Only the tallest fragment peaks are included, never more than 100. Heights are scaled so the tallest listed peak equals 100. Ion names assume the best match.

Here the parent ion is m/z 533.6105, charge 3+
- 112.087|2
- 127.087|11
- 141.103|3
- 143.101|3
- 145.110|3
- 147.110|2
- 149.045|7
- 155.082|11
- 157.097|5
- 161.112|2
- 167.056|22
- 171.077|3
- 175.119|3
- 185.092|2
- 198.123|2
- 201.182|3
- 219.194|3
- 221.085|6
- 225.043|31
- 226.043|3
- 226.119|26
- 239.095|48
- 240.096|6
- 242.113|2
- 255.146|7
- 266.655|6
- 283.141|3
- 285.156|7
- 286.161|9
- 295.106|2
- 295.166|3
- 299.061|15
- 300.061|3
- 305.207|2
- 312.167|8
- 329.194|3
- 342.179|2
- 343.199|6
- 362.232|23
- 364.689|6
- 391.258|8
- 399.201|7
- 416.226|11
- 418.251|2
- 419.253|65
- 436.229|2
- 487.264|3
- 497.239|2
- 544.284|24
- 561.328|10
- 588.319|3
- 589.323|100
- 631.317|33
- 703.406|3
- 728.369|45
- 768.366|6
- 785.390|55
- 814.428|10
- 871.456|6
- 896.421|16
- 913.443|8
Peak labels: 175.12 = y1 | 329.19 = y3 | 416.23 = y4 | 487.26 = y5 | 544.28 = y6 | 631.32 = y7 | 728.37 = y8 | 364.69 = y8^2 | 785.39 = y9 | 913.44 = y10 | 362.23 = b1 | 419.25 = b2 | 589.32 = b4 | 814.43 = b6 | 871.46 = b7 | 255.15 = y2-NH3 | 312.17 = y3-NH3 | 399.20 = y4-NH3 | 768.37 = y9-NH3 | 896.42 = y10-NH3 | 497.24 = y11-NH3^2 | 391.26 = a2 | 561.33 = a4 | 127.09 = internal GP-CO | 155.08 = internal GP | 157.10 = internal PS-CO | 171.08 = internal GP(+15.99) | 185.09 = internal PS | 198.12 = internal PQ-CO | 226.12 = internal PQ | 242.11 = internal GPS | 283.14 = internal GPQ | 112.09 = R-NH3 immonium
Assignment: (+304.21)-GGP(+15.99)GPQGPSGASGPR, probability 75%
Precursor neutral mass: 1597.810 Da

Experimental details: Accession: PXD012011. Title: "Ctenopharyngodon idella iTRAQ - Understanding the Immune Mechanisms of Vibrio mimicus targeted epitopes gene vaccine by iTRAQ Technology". Species: Ctenopharyngodon idella. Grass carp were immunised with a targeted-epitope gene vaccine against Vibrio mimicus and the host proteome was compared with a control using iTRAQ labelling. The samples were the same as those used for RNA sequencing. Cleavage enzyme: trypsin. Data were collected on Q Exactive.